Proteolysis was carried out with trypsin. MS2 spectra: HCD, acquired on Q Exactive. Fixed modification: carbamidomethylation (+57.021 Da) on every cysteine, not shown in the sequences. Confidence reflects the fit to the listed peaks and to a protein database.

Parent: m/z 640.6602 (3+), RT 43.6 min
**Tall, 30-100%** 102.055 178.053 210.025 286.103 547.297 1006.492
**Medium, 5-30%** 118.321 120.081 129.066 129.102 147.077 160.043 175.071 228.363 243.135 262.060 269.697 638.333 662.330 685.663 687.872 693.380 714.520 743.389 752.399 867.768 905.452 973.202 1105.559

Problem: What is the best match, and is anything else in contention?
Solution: SSEIEVGLVTKDDPQFR
Assignment confidence: 0.99

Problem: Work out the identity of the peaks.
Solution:
102.055	imm E
120.081	imm F
147.077	a2
175.071	b2
243.135	internal-EI
286.103	b3-H2O
547.297	y4
638.333	y11++
662.330	y5
687.872	y12++
743.389	y13-H2O++
752.399	y13++
905.452	y7
1006.492	y8
1105.559	y9

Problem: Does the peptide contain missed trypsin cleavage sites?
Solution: Total missed: 1 (after K11).

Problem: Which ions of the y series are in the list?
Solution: y4, y5, y7, y8, y9, y11, y12 and y13.

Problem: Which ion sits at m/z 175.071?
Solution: You are looking at b2 at m/z 175.071, which corresponds to the first 2 residues (SS), charge 1+.